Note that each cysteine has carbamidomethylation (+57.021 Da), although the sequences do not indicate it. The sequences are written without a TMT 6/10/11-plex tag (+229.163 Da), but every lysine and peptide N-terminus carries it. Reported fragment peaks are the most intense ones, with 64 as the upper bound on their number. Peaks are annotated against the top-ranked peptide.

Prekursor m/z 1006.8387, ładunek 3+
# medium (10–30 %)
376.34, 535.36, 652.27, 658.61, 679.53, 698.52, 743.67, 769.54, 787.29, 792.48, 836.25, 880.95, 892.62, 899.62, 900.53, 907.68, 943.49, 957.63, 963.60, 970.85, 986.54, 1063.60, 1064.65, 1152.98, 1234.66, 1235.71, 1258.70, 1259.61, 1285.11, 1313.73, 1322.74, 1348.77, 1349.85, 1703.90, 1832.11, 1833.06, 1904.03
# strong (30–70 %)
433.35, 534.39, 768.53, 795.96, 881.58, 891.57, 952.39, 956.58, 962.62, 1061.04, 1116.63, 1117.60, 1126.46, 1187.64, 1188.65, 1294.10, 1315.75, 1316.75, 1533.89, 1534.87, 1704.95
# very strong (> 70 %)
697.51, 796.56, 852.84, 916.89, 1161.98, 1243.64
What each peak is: 376.34 = y1 +K; 433.35 = y2 +G; 534.39 = y3 +T; 697.51 = y4 +Y; 768.53 = y5 +A; 899.62 = y6 +M; 956.58 = y7 +G; 1116.63 = y8 +C; 1187.64 = y9 +A; 1258.70 = y10 +A; 1315.75 = y11 +G; 658.61 = y11^2; 743.67 = y13^2 +GL; 836.25 = y15^2 +GQ; 792.48 = b5; 891.57 = b6 +V; 962.62 = b7 +A; 1063.60 = b8 +T; 1235.71 = b10 +GS[Formyl]; 1348.77 = b11 +L; 1533.89 = b13 +GQ; 795.96 = b14^2 +G; 1703.90 = b15 +L; 852.84 = b15^2; 880.95 = b16^2 +G; 1832.11 = b17 +A; 916.89 = b17^2; 952.39 = b18^2 +A; 1126.46 = b21^2 +CGM; 1161.98 = b22^2 +A; 1294.10 = b24^2 +YT; 679.53 = y4-H2O; 907.68 = b17-H2O^2; 535.36 = y3 13C; 698.52 = y4 13C; 769.54 = y5 13C; 957.63 = y7 13C; 963.60 = b7 13C; 1117.60 = y8 13C; 1188.65 = y9 13C; 1259.61 = y10 13C; 1316.75 = y11 13C; 1349.85 = b11 13C; 1534.87 = b13 13C; 1704.95 = b15 13C; 1833.06 = b17 13C
Best match: QAFTDVATGS[Formyl]LGQGLGAACGMAYTGK
Est. probability: 0.75
Next best: QAFTDVAT[Formyl]GSLGQGLGAACGMAYTGK, probability 0.10
Taxon: Homo sapiens

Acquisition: Material from Homo sapiens was analysed. The sample: run type: fraction series; strain: Jurkat; material: cells; health: T-cell acute lymphoblastic leukemia cell line; time: 4 hours; tmt channels: vehicle (DMSO) x3, ALV1 1 µM, ALV2 1 µM; fraction: 18. Enzymatic digestion was performed using trypsin. Instrument used: Orbitrap Fusion Lumos. Fragmentation used: CID. Fragment masses are of low resolution, good to about 0.5 m/z.